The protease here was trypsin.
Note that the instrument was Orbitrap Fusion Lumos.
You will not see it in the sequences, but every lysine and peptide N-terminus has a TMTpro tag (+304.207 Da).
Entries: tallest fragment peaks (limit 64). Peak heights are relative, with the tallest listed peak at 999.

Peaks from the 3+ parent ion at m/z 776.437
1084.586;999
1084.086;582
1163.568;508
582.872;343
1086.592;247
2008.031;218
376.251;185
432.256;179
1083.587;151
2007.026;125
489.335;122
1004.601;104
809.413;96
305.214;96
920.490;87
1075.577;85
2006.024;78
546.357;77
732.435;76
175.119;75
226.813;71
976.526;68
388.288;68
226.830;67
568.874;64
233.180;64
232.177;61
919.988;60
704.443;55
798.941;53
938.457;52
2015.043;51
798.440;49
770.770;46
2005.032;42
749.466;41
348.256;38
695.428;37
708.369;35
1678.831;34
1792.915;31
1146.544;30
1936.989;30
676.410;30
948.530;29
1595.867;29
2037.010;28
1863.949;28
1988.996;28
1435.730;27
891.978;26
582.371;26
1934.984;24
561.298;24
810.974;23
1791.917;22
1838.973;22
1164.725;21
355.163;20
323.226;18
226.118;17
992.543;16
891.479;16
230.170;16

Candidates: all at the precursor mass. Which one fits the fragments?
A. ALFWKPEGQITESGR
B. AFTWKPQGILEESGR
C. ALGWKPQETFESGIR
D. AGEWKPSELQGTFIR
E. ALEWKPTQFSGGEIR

Answer: C (ALGWKPQETFESGIR). b and y ions matched to peaks: 7 for A, 3 for B, 20 for C, 3 for D and 6 for E.

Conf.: almost certain
Assignments:
1163.568 y(10)
582.872 b(5)^2
376.251 b(1)
432.256 y(4)
489.335 b(2)
809.413 y(7)
305.214 whole tag
920.490 y(13)^2 iso1
546.357 b(3)
732.435 b(4)
175.119 y(1)
976.526 y(14)^2
919.988 y(13)^2
704.443 a(4)
798.941 y(11)^2 iso1
938.457 y(8)
798.440 y(11)^2
348.256 a(1)
695.428 b(7)^2
708.369 y(6)
1146.544 y(10)-NH3
676.410 int GWK
948.530 b(11)^2
1595.867 y(11)
891.978 y(12)^2 iso1
561.298 y(5)
1838.973 y(13)
355.163 int PQE
891.479 y(12)^2